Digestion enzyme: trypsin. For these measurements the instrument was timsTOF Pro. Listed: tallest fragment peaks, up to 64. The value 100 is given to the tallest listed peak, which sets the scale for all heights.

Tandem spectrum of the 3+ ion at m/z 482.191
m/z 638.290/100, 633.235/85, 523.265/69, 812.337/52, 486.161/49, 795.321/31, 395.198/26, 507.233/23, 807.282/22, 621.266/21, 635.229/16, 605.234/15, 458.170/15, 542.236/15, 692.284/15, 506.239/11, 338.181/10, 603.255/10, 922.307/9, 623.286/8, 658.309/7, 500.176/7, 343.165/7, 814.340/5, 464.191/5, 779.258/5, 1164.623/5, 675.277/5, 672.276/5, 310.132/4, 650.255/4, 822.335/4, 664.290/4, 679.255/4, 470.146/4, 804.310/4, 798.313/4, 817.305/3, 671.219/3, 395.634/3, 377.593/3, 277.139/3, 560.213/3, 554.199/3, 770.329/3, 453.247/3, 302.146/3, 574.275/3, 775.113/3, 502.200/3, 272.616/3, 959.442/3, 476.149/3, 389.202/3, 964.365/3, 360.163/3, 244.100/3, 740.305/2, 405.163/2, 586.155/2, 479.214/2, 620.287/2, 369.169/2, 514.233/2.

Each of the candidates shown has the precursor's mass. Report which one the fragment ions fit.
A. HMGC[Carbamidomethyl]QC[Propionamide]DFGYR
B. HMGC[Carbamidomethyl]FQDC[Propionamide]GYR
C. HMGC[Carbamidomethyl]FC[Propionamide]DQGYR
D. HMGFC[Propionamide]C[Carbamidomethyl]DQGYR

Answer: C

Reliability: strong
Fragment annotation:
  338.181 y2
  395.198 y3
  486.161 b4
  506.239 y4-NH3
  523.265 y4
  554.199 b9^2
  560.213 y8^2
  605.234 a5
  620.287 y5-H2O
  621.266 y5-NH3
  633.235 b5
  638.290 y5
  795.321 y6-NH3
  807.282 b6
  812.337 y6
  922.307 b7